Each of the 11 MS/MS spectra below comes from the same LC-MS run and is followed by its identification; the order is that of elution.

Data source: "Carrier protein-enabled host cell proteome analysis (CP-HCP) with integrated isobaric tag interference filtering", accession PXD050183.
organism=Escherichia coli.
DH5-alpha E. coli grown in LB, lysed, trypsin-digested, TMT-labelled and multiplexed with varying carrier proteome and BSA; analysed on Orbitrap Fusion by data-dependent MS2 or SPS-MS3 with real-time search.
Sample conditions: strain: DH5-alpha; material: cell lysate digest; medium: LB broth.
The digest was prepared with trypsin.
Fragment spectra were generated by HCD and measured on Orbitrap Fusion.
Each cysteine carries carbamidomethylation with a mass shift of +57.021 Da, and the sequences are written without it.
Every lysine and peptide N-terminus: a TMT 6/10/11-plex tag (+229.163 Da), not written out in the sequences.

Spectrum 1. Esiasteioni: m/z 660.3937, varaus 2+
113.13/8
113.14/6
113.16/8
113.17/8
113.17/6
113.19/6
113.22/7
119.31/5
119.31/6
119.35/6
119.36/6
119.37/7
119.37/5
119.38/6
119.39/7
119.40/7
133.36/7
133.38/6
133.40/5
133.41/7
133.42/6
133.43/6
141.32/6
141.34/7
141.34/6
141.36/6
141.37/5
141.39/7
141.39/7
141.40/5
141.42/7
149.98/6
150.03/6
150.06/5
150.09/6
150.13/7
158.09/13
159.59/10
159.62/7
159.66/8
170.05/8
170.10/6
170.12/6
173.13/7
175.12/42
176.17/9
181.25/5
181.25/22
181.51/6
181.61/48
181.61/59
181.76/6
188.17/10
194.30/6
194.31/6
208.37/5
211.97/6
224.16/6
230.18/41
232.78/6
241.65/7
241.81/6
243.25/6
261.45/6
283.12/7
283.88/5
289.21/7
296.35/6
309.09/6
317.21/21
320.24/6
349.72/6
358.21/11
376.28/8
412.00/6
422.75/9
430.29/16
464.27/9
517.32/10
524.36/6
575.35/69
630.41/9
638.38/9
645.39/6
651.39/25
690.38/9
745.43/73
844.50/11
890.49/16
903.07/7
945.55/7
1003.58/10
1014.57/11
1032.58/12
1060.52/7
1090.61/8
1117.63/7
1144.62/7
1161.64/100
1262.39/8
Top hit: SISIDVTSIR - high
Interpreted peaks:
- 175.12: y1
- 575.35: y5
- 690.38: y6
- 890.49: y8
- 1003.58: y9
- 317.21: b1
- 430.29: b2
- 517.32: b3
- 630.41: b4
- 745.43: b5
- 844.50: b6
- 945.55: b7
- 1032.58: b8
- 158.09: y1-NH3
- 358.21: y3-NH3
- 1014.57: b8-H2O
- 289.21: a1
- 651.39: prec-H2O++

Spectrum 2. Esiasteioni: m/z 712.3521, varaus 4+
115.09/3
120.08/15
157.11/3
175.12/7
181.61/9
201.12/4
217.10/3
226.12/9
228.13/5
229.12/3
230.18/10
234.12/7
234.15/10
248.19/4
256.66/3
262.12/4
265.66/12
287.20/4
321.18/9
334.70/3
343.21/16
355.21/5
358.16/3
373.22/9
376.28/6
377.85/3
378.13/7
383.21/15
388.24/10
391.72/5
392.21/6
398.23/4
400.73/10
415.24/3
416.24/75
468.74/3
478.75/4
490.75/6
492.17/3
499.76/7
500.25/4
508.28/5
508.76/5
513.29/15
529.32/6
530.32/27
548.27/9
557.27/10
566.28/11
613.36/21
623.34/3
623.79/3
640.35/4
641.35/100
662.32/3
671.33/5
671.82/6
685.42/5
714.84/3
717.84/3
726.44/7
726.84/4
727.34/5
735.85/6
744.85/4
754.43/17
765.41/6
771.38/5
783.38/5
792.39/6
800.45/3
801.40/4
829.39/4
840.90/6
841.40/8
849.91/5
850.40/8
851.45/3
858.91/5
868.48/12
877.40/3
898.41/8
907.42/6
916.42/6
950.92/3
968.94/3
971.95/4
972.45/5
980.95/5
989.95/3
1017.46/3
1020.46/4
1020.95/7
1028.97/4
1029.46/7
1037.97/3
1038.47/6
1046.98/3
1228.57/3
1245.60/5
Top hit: GEPQINFDDIELDDTDDRRPTR - high
Interpreted peaks:
- 175.12: y1
- 373.22: y3
- 529.32: y4
- 685.42: y5
- 343.21: y5++
- 800.45: y6
- 400.73: y6++
- 508.76: y8++
- 566.28: y9++
- 377.85: y9+++
- 623.79: y10++
- 744.85: y12++
- 801.40: y13++
- 858.91: y14++
- 916.42: y15++
- 989.95: y16++
- 1046.98: y17++
- 641.35: b4
- 754.43: b5
- 868.48: b6
- 1245.60: b9
- 157.11: y1-H2O
- 355.21: y3-H2O
- 334.70: y5-NH3++
- 391.72: y6-H2O++
- 392.21: y6-NH3++
- 499.76: y8-H2O++
- 500.25: y8-NH3++
- 557.27: y9-H2O++
- 671.33: y11-H2O++
- 671.82: y11-NH3++
- 735.85: y12-H2O++
- 792.39: y13-H2O++
- 849.91: y14-H2O++
- 850.40: y14-NH3++
- 907.42: y15-H2O++
- 980.95: y16-H2O++
- 1037.97: y17-H2O++
- 1038.47: y17-NH3++
- 851.45: b6-NH3
- 1228.57: b9-NH3
- 201.12: internal DI-CO
- 226.12: internal PQ
- 228.13: internal IN
- 229.12: internal DI
- 234.12: internal NF-CO
- 262.12: internal NF
- 358.16: internal DIE
- 378.13: internal FDD
- 492.17: internal NFDD
- 120.08: immonium F

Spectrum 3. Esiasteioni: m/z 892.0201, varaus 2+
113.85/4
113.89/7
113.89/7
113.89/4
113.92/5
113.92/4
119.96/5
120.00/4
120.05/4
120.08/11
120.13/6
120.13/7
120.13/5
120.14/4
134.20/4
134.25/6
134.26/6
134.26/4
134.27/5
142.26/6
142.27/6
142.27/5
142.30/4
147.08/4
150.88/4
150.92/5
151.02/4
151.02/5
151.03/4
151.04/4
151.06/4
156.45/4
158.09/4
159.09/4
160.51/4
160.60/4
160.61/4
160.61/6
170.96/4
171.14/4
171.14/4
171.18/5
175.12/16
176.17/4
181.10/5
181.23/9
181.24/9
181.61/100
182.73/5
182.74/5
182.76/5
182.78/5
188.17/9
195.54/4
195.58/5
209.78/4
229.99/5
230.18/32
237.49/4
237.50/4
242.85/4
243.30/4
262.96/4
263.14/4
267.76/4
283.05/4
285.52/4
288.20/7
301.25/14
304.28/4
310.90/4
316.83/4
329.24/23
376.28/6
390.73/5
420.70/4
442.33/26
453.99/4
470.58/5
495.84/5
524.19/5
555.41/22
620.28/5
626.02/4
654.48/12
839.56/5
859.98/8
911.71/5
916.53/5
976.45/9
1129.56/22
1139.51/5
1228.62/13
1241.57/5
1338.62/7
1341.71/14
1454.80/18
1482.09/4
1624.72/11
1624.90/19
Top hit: VLLVGQSPNAELSAR - fairly high
Interpreted peaks:
- 175.12: y1
- 1129.56: y11
- 1228.62: y12
- 1341.71: y13
- 1454.80: y14
- 329.24: b1
- 442.33: b2
- 555.41: b3
- 654.48: b4
- 839.56: b6
- 158.09: y1-NH3
- 301.25: a1

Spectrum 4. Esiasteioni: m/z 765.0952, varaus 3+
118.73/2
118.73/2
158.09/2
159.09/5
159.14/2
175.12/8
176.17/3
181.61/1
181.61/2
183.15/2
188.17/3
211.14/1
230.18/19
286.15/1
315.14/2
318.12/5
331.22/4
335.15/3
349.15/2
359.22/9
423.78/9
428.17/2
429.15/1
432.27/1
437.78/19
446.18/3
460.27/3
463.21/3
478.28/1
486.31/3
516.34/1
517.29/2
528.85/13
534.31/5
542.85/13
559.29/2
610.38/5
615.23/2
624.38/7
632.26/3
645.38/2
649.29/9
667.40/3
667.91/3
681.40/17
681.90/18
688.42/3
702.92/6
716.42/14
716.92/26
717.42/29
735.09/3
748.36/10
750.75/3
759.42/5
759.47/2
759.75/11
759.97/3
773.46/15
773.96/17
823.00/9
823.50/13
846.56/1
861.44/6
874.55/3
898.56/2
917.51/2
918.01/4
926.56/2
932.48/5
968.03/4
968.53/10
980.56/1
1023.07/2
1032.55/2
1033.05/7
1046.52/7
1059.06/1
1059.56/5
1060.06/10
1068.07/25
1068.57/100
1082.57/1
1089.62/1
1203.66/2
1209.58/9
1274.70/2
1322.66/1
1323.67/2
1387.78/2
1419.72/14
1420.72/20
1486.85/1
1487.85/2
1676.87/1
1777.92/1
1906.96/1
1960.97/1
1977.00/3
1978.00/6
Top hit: ETGKPIYNAIVWQCR - high
Interpreted peaks:
- 175.12: y1
- 335.15: y2
- 463.21: y3
- 649.29: y4
- 748.36: y5
- 861.44: y6
- 932.48: y7
- 1046.52: y8
- 1209.58: y9
- 1322.66: y10
- 1419.72: y11
- 917.51: y13++
- 968.03: y14++
- 359.22: b1
- 460.27: b2
- 517.29: b3
- 874.55: b4
- 437.78: b4++
- 486.31: b5++
- 542.85: b6++
- 624.38: b7++
- 681.40: b8++
- 716.92: b9++
- 773.46: b10++
- 823.00: b11++
- 1060.06: b14++
- 158.09: y1-NH3
- 318.12: y2-NH3
- 446.18: y3-NH3
- 632.26: y4-NH3
- 331.22: a1
- 432.27: a2
- 759.42: prec-NH3+++
- 349.15: internal YNA
- 559.29: internal PIYNA
- 159.09: immonium W
- 681.90: b8++ isotope
- 717.42: b9++ isotope
- 759.75: prec-NH3+++ isotope
- 773.96: b10++ isotope
- 823.50: b11++ isotope
- 918.01: y13++ isotope
- 1323.67: y10 isotope
- 1420.72: y11 isotope

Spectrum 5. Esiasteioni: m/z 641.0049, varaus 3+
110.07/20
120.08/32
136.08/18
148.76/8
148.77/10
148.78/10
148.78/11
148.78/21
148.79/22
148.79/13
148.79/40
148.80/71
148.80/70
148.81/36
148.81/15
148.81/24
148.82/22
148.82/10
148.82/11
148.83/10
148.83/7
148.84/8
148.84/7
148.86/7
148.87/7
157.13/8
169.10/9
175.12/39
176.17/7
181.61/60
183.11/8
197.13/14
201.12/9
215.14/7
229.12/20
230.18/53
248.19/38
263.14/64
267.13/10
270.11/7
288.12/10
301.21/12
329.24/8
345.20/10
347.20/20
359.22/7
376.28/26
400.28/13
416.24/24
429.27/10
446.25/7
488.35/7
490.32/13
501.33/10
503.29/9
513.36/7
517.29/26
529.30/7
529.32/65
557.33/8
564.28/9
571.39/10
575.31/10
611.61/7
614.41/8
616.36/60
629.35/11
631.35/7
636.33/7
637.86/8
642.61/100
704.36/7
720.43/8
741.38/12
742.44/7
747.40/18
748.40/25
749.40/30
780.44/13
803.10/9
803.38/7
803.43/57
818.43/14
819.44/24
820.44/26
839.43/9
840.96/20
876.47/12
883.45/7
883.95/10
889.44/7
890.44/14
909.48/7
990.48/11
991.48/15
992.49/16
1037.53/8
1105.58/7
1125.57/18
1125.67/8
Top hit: ESAVMAITANELDTAR - fairly high
Interpreted peaks:
- 175.12: y1
- 347.20: y3
- 575.31: y5
- 704.36: y6
- 889.44: y8
- 990.48: y9
- 359.22: b1
- 446.25: b2
- 517.29: b3
- 616.36: b4
- 747.40: b5
- 818.43: b6

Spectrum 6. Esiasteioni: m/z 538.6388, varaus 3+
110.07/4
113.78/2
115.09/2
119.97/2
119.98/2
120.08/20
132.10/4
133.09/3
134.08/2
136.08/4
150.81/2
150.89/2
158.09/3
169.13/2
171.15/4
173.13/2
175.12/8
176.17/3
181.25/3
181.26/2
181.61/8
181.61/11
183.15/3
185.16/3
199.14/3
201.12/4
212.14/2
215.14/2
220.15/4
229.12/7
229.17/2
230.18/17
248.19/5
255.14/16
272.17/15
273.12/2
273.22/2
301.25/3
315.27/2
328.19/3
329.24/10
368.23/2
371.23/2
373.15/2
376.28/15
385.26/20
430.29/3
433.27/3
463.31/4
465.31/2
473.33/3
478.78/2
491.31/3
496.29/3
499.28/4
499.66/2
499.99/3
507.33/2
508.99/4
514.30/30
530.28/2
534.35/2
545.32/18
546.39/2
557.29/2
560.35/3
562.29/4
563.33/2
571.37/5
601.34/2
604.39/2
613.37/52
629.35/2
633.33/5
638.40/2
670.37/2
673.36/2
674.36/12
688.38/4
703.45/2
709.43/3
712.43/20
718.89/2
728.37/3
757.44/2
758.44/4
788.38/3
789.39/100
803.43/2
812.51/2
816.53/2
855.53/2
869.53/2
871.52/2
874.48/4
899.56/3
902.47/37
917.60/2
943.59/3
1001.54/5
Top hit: VTDEDLVVEIPR - high
Interpreted peaks:
- 175.12: y1
- 272.17: y2
- 385.26: y3
- 514.30: y4
- 613.37: y5
- 712.43: y6
- 329.24: b1
- 430.29: b2
- 545.32: b3
- 674.36: b4
- 789.39: b5
- 902.47: b6
- 1001.54: b7
- 158.09: y1-NH3
- 255.14: y2-NH3
- 368.23: y3-NH3
- 496.29: y4-H2O
- 301.25: a1
- 874.48: a6
- 171.15: internal VV-CO
- 199.14: internal VV
- 201.12: internal DL-CO
- 229.12: internal DL
- 328.19: internal DLV

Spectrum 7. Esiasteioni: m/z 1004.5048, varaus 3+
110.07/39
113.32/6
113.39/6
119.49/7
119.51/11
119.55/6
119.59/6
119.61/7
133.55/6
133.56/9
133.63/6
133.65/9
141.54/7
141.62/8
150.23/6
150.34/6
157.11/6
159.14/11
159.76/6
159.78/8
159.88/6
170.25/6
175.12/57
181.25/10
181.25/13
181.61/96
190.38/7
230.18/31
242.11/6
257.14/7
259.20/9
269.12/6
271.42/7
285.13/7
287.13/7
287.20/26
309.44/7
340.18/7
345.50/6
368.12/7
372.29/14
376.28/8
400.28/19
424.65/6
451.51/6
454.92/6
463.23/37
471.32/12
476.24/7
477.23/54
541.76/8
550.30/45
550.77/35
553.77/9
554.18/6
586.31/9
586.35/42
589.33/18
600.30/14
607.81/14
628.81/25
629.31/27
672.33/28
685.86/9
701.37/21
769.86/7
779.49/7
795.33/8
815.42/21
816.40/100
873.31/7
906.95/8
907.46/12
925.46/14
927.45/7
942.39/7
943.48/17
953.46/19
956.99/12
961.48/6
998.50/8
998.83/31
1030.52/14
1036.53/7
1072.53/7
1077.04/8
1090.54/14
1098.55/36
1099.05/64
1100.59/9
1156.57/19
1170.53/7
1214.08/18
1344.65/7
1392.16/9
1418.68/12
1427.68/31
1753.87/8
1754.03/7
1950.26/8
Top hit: GLADDDHFVGLAIDEDRQPELTAER - high
Interpreted peaks:
- 175.12: y1
- 476.24: y4
- 589.33: y5
- 815.42: y7
- 943.48: y8
- 550.30: y9++
- 607.81: y10++
- 672.33: y11++
- 906.95: y16++
- 1098.55: y19++
- 287.20: b1
- 400.28: b2
- 471.32: b3
- 586.35: b4
- 701.37: b5
- 816.40: b6
- 953.46: b7
- 477.23: b7++
- 550.77: b8++
- 600.30: b9++
- 628.81: b10++
- 1099.05: b18++
- 157.11: y1-H2O
- 287.13: y2-NH3
- 925.46: y8-H2O
- 463.23: y8-H2O++
- 541.76: b8-H2O++
- 1090.54: b18-NH3++
- 372.29: a2
- 998.50: prec-H2O+++
- 998.83: prec-NH3+++
- 257.14: internal HF-CO
- 285.13: internal HF
- 340.18: internal PEL
- 368.12: internal DDH
- 110.07: immonium H
- 629.31: b10++ isotope
- 907.46: y16++ isotope

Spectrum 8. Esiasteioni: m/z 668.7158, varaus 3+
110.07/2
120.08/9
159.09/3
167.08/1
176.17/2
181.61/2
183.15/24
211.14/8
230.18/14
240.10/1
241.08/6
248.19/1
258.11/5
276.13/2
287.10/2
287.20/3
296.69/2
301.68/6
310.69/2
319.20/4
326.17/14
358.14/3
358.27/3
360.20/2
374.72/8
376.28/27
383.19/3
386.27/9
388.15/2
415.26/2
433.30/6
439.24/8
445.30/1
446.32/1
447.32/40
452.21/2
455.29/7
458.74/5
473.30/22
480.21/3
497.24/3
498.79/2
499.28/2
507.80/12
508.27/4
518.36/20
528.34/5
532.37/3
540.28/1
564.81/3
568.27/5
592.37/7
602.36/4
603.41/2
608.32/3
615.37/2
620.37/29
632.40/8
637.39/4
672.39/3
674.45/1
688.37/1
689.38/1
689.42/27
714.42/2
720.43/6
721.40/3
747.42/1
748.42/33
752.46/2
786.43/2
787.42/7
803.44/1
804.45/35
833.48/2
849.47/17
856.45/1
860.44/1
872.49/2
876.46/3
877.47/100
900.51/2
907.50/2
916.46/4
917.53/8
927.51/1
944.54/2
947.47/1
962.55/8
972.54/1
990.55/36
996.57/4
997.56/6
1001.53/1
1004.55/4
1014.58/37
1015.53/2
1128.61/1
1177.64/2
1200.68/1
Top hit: GVSFQELPIDGNAAK - high
Interpreted peaks:
- 376.28: y1
- 447.32: y2
- 518.36: y3
- 632.40: y4
- 689.42: y5
- 804.45: y6
- 917.53: y7
- 1014.58: y8
- 507.80: y8++
- 287.20: b1
- 386.27: b2
- 473.30: b3
- 620.37: b4
- 748.42: b5
- 877.47: b6
- 990.55: b7
- 1200.68: b9
- 615.37: y4-NH3
- 672.39: y5-NH3
- 786.43: y6-H2O
- 787.42: y6-NH3
- 900.51: y7-NH3
- 996.57: y8-H2O
- 997.56: y8-NH3
- 498.79: y8-H2O++
- 499.28: y8-NH3++
- 455.29: b3-H2O
- 602.36: b4-H2O
- 860.44: b6-NH3
- 972.54: b7-H2O
- 358.27: a2
- 445.30: a3
- 592.37: a4
- 720.43: a5
- 849.47: a6
- 962.55: a7
- 183.15: internal LP-CO
- 211.14: internal LP
- 240.10: internal QE-H2O
- 258.11: internal QE
- 276.13: internal FQ
- 287.10: internal DGN
- 326.17: internal PID
- 358.14: internal DGNA
- 383.19: internal PIDG
- 120.08: immonium F

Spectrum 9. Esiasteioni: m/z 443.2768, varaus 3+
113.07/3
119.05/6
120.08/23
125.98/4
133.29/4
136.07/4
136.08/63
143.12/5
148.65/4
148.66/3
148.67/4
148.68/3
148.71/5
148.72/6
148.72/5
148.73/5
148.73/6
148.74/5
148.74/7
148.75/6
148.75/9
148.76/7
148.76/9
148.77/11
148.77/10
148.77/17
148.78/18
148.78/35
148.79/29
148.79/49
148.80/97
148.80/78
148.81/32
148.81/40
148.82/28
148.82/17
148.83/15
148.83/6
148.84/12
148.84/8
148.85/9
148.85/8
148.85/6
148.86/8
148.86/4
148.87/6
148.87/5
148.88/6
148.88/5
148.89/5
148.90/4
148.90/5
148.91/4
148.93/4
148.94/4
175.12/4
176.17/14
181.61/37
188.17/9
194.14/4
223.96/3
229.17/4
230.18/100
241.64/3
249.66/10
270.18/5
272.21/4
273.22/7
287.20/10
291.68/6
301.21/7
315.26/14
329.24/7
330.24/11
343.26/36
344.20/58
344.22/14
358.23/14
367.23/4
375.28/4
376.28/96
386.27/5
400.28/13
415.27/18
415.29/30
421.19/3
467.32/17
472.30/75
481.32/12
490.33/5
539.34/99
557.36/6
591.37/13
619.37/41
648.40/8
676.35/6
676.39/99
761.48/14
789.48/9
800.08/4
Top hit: LEFGLYK - fairly high
Interpreted peaks:
- 376.28: y1
- 539.34: y2
- 270.18: y2++
- 343.26: b1
- 472.30: b2
- 619.37: b3
- 676.39: b4
- 789.48: b5
- 315.26: a1
- 591.37: a3
- 648.40: a4
- 761.48: a5
- 120.08: immonium F
- 136.08: immonium Y

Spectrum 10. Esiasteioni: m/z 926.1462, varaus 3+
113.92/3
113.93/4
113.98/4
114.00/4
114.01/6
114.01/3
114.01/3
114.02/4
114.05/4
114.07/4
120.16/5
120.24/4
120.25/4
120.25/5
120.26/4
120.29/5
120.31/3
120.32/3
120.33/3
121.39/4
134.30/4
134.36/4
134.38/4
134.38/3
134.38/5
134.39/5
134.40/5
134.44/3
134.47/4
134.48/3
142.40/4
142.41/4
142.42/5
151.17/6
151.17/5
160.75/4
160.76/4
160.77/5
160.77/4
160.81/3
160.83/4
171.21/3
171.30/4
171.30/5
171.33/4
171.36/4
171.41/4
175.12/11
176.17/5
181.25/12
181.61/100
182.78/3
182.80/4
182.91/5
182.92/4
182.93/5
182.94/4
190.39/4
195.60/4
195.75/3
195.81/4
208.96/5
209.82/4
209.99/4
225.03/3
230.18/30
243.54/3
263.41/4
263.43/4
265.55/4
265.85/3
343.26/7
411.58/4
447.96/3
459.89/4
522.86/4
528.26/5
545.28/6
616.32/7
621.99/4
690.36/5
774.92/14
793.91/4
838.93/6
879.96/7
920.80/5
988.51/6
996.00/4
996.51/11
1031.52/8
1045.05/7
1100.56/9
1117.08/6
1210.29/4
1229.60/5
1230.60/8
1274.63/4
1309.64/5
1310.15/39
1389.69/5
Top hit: LGCEVTEGKDEWQAVAPSWR - fairly high
Interpreted peaks:
- 175.12: y1
- 545.28: y4
- 616.32: y5
- 1100.56: y9
- 1229.60: y10
- 879.96: y13++
- 343.26: b1
- 838.93: b11++
- 996.00: b13++
- 1031.52: b14++
- 528.26: y4-NH3

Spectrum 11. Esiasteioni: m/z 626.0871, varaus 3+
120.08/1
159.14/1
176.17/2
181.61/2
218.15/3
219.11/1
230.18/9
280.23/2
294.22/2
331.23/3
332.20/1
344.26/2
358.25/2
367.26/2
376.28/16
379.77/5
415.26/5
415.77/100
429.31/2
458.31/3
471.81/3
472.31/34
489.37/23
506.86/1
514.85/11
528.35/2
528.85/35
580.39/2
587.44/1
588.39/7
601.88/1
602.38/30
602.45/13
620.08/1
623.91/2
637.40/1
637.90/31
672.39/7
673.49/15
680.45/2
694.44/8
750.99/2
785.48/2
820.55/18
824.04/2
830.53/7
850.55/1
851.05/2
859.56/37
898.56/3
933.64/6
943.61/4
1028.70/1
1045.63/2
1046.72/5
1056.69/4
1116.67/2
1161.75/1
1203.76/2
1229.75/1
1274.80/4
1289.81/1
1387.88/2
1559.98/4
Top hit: KQDIIFAILK - high
Interpreted peaks:
- 376.28: y1
- 489.37: y2
- 602.45: y3
- 673.49: y4
- 820.55: y5
- 933.64: y6
- 1046.72: y7
- 1161.75: y8
- 1289.81: y9
- 587.44: b1
- 294.22: b1++
- 358.25: b2++
- 830.53: b3
- 415.77: b3++
- 943.61: b4
- 472.31: b4++
- 1056.69: b5
- 528.85: b5++
- 1203.76: b6
- 602.38: b6++
- 1274.80: b7
- 637.90: b7++
- 1387.88: b8
- 694.44: b8++
- 750.99: b9++
- 1028.70: a5
- 620.08: prec-H2O+++
- 219.11: internal FA
- 120.08: immonium F